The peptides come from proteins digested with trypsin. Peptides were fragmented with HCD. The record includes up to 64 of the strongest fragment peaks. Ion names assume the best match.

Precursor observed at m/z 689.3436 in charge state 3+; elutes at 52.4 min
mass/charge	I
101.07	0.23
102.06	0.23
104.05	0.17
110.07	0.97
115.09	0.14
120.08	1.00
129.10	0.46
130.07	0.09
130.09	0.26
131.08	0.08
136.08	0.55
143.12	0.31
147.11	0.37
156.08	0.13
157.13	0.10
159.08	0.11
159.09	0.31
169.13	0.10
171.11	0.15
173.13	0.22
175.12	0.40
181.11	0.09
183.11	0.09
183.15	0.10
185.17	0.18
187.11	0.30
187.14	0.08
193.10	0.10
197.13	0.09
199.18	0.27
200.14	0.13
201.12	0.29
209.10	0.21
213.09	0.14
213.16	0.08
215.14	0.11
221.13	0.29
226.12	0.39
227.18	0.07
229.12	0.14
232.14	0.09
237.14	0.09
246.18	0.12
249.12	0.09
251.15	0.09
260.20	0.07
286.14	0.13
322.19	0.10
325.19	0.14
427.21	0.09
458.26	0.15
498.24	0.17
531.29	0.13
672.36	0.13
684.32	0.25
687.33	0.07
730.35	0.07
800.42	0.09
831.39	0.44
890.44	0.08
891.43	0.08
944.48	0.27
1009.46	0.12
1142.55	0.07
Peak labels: y1+ 175.12, y3+ 427.21, y4+ 498.24, y5+ 684.32, y6+ 831.39, y7+ 944.48, b2+ 226.12, b3+ 325.19, b11+ 1009.46, Q immonium 101.07, H immonium 110.07, F immonium 120.08, W immonium 159.09
Best candidate: PQVAATGDGPDIIFWAHDR
Confidence: confident, 99%
Could also be: none close
Monoisotopic mass: 2065.0017 Da | Precursor error: +3.5 ppm | Explained intensity: 38%